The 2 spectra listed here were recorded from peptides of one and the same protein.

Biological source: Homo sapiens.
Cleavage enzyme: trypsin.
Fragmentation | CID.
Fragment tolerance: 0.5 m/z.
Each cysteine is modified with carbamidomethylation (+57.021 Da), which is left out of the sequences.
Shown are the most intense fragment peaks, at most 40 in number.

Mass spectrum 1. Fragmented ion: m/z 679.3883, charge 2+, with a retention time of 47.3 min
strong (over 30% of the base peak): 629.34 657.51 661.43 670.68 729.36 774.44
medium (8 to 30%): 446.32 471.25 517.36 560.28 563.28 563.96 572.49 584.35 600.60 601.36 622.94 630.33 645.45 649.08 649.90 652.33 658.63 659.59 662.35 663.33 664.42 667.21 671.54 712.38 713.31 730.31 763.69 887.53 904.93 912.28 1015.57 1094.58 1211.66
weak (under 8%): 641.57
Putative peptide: LTQQLEQASIVK - 99%
Ions assigned: 446.32 y4; 471.25 b4; 517.36 y5; 572.49 y10++; 584.35 b5; 622.94 y11++; 645.45 y6; 670.68 p-H2O++; 713.31 b6; 774.44 y7; 887.53 y8; 1015.57 y9; 1094.58 b10-H2O; 1211.66 b11

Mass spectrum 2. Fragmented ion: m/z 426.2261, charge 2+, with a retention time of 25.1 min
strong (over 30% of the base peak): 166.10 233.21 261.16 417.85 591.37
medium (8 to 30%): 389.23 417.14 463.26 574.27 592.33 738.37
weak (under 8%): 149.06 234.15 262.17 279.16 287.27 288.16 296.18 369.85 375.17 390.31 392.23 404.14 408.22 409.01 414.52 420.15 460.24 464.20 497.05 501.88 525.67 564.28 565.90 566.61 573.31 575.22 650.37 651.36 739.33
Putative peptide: LFQAMNK - 99%
Ions assigned: 233.21 a2; 261.16 y2 or b2; 375.17 y3-NH3; 389.23 b3; 390.31 b3 isotope; 392.23 y3; 417.14 p-H2O++; 460.24 b4; 463.26 y4; 464.20 y4 isotope; 574.27 b5-NH3 or y5-NH3; 591.37 y5; 592.33 y5 isotope; 738.37 y6; 739.33 y6 isotope

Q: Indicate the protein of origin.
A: Desmoplakin (DSP, P15924).